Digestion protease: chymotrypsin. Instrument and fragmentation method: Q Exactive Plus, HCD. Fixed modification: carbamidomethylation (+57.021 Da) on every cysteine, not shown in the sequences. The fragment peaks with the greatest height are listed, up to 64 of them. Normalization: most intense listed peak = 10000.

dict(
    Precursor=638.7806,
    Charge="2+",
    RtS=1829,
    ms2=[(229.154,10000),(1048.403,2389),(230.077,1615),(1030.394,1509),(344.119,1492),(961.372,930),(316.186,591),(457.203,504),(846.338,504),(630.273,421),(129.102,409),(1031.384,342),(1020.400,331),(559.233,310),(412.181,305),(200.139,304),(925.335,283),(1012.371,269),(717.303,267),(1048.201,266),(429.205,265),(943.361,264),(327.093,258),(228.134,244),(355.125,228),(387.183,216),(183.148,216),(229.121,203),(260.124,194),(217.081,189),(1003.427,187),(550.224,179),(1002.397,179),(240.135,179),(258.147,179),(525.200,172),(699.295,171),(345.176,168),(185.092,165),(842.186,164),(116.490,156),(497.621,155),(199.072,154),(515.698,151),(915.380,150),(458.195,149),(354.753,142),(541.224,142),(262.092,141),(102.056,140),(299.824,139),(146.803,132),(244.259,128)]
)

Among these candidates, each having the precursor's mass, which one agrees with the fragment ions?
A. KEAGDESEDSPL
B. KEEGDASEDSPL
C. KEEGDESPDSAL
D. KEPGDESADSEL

Chosen: B (KEEGDASEDSPL). Number of matched b and y ions: 8 for A, 10 for B, 3 for C and 1 for D.

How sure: very strong, 99%
What each peak is: {"immonium E": 102.056, "int. SP": 185.092, "int. SE-H2O": 199.072, "int. SE": 217.081, "y2": 229.154, "b2-H2O": 240.135, "b2": 258.147, "y3": 316.186, "b3": 387.183, "b10-H2O²⁺": 515.698, "b5-H2O": 541.224, "b5": 559.233, "b6": 630.273, "b7-H2O": 699.295, "b7": 717.303, "b8": 846.338, "b9-H2O": 943.361, "b9": 961.372, "b10-H2O": 1030.394, "b10-NH3": 1031.384, "b10": 1048.403}